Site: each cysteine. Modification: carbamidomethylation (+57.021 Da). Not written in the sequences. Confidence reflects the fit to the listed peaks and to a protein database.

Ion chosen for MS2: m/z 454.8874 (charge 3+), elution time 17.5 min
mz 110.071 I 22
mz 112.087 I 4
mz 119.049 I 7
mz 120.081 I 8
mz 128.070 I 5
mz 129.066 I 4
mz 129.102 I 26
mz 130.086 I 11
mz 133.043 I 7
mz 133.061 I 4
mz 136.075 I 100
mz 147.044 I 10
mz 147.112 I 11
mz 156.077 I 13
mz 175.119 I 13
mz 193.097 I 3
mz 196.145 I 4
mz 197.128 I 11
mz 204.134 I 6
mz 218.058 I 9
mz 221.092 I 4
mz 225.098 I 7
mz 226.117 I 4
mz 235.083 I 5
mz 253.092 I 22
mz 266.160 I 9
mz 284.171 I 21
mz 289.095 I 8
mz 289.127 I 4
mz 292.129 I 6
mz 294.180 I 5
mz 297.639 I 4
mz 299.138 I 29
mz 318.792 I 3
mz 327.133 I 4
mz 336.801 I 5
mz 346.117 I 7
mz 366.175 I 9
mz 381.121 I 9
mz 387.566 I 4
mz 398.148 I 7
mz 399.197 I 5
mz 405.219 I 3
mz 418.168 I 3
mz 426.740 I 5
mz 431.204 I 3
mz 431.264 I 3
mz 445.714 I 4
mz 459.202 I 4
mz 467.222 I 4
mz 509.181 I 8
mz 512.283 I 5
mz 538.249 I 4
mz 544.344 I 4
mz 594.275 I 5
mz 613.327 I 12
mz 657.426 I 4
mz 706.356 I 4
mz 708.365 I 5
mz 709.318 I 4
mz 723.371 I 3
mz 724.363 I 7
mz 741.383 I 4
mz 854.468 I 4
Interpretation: YGCQIQTLDHK
ID confidence: 0.99
Mods: only the fixed ones | Chemical formula: C58H91N17O19S | Calculated monoisotopic mass: 1361.6398 Da | Matched intensity: 61% | Bond coverage: 9 of 10 | Precursor neutral mass: 1361.640 Da
Explained peaks: 136.075: imm. Y, 129.102: y1-H2O, 253.092: DH internal, 110.071: imm. H, 284.171: y2, 613.327: y5, 147.112: y1, 130.086: y1-NH3, 366.175: LDH internal, 218.058: GC internal, 381.121: b3, 266.160: y2-H2O, 509.181: b4, 289.095: CQ internal, 225.098: DH-CO internal, 724.363: y6-NH3, 133.043: imm. C(cam), 346.117: GCQ internal, 399.197: y3, 512.283: y4, 459.202: GCQI internal, 741.383: y6, 221.092: b2, 467.222: TLDH internal, 854.468: y7, 193.097: a2, 723.371: y6-H2O

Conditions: Digestion protease: trypsin. These are HCD spectra acquired on Q Exactive.